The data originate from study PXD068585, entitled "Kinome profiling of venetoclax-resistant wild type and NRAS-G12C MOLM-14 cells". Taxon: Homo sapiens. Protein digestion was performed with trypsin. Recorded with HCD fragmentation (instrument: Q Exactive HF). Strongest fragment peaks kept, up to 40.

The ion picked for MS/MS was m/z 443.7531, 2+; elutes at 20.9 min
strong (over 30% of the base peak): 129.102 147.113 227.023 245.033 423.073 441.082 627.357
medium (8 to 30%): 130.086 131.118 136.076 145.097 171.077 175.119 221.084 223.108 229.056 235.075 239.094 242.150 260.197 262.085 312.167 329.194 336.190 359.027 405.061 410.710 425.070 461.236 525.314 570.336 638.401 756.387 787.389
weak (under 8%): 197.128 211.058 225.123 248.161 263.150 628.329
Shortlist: {"LQQIQEK": 0.50, "IQQLQEK": 0.20}
I/L variants: identical fragment masses.
Neutral mass: 885.492 Da
Fragment assignments for the first candidate: 627.357: y5-H2O, 129.102: y1-H2O, 147.113: y1, 130.086: y1-NH3, 756.387: y6-NH3, 242.150: b2, 225.123: b2-NH3, 628.329: y5-NH3